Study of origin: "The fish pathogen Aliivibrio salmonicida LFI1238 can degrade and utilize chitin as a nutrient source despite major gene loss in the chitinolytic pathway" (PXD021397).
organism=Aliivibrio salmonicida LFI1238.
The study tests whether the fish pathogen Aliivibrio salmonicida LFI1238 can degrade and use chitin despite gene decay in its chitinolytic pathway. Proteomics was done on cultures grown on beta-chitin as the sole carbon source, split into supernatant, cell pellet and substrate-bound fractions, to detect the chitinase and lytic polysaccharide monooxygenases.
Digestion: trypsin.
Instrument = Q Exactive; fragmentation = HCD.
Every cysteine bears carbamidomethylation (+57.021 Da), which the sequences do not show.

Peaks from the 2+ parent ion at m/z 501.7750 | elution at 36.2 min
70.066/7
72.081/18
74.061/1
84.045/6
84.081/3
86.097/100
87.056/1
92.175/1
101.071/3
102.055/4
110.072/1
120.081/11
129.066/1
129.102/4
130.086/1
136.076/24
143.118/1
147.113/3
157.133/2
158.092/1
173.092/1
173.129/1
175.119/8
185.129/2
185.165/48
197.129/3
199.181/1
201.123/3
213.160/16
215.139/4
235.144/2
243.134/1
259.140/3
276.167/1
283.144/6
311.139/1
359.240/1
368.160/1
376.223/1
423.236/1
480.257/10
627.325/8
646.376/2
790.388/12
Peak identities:
| m/z | ion |
|---|---|
| 175.119 | y1 |
| 276.167 | y2 |
| 423.236 | y3 |
| 480.257 | y4 |
| 627.325 | y5 |
| 790.388 | y6 |
| 213.160 | b2 |
| 376.223 | b3 |
| 158.092 | y1-NH3 |
| 259.140 | y2-NH3 |
| 185.165 | a2 |
| 283.144 | int(YF-CO) |
| 311.139 | int(YF) |
| 368.160 | int(YFG) |
| 72.081 | V immonium |
| 74.061 | T immonium |
| 86.097 | L/I immonium |
| 120.081 | F immonium |
| 136.076 | Y immonium |
Matches:
* IVYFGFTR, 99%
Modifications: none
Chemical formula: C50H71N11O11
Theoretical neutral mass: 1001.5335 Da
Precursor mass error: +2.0 ppm
Intensity explained: 82%
Source protein: Membrane protein (VSAL_II0796, B6ES65)
Protein positions: 51-58
Taxon: Aliivibrio salmonicida
Order not shown by the fragments: I1-V2